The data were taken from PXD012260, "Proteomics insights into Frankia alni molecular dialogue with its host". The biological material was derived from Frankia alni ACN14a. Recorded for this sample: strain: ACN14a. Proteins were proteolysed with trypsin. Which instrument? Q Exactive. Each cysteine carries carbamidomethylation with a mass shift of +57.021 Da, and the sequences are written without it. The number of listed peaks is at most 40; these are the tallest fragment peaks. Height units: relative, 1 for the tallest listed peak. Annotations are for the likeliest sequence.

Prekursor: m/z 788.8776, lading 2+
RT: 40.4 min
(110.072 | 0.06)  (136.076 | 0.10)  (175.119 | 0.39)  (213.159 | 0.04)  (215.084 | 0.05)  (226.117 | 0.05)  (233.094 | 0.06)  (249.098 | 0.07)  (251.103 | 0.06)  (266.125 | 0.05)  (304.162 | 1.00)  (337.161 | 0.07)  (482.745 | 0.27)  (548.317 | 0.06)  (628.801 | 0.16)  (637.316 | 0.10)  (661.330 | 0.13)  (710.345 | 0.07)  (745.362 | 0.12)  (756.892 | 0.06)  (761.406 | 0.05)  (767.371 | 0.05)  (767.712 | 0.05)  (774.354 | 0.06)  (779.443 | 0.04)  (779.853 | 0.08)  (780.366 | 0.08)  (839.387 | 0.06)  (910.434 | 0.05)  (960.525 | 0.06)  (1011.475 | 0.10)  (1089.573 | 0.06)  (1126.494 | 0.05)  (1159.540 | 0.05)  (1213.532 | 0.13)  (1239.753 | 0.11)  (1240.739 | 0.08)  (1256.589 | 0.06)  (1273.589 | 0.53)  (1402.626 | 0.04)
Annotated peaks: y1 at 175.119 | y2 at 304.162 | y7²⁺ at 482.745 | y10²⁺ at 637.316 | b2 at 233.094 | b11 at 1273.589 | b12 at 1402.626 | y9-NH3 at 1159.540 | y10-NH3 at 1256.589 | y10-NH3²⁺ at 628.801 | b2-H2O at 215.084 | p-NH3²⁺ at 780.366
Call: MTAPPDLREFDER (99%)
Modified residues: none
Chemical formula: C67H105N19O23S
Precursor mass error: +3.5 ppm
Matched intensity: 59%
Bond coverage: 5 of 12
Taxon: Frankia alni
Stretches of unproven order: M1-T2, P4-D6, L7-D11